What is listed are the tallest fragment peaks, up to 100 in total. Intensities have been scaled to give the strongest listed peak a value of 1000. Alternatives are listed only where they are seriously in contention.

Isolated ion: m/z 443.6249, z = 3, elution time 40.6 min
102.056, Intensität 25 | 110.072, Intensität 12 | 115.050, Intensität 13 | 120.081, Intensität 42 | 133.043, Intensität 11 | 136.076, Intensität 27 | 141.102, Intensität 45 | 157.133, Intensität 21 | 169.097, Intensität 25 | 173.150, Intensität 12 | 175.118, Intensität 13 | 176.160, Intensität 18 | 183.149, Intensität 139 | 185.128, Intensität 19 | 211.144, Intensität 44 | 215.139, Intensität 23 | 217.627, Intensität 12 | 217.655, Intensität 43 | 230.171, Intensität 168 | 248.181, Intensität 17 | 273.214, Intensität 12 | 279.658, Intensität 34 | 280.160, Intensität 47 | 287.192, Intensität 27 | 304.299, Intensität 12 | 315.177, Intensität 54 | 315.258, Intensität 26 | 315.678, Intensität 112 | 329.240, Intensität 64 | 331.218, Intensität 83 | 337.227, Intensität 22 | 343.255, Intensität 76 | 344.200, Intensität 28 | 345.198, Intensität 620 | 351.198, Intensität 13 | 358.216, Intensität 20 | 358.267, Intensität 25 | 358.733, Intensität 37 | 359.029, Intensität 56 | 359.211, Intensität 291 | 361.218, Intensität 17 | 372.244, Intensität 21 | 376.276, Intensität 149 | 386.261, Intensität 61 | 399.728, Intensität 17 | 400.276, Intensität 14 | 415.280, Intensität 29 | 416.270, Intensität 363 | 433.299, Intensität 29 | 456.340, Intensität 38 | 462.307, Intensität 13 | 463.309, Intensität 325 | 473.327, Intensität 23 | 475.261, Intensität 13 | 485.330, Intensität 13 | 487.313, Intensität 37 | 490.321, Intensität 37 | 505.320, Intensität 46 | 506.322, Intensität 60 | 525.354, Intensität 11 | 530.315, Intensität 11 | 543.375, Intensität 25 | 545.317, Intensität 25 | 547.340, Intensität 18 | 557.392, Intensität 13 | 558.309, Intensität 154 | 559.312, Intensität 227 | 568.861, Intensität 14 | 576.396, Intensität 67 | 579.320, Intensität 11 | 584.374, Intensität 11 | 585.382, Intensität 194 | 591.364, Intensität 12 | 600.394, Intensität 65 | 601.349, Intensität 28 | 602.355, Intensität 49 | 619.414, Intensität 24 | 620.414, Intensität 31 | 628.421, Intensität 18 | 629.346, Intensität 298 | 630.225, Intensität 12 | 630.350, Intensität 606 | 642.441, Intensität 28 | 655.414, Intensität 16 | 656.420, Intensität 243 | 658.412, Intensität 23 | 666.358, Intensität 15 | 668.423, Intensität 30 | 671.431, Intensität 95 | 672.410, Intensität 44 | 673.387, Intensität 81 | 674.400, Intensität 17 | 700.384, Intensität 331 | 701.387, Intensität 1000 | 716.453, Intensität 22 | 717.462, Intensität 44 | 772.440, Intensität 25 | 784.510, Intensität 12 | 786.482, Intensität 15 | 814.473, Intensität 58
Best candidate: [+229.1629]-IIEAPISK[+229.1629] (0.90)
Mods: a TMT 6/10/11-plex tag on the N-terminus and a TMT 6/10/11-plex tag on K8
Elemental formula: C56[13C]8H111N11[15N]2O16
Explained intensity: 18%
Bond coverage: 7 of 7
Observed mass: 1327.853 Da
Order not fixed by the main ion series: none
What each peak is: y2 (463.309); b4 (656.420); b3 (585.382); tag ion (230.171); y1 (376.276); b1 (343.255); y3 (576.396); b2 (456.340); a1 (315.258); y1-H2O (358.267); E immonium (102.056); y4++ (337.227); a4 (628.421); a3 (557.392)

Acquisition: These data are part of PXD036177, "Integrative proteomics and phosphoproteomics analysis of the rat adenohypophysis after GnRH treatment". The sample analysed here came from Rattus norvegicus. Conditions of this sample: material: adenohypophysis; multiplexed conditions: negative control and GnRH (gonadorelin) treated. The proteins had been digested by trypsin. Instrument: Q Exactive HF; fragmentation: HCD.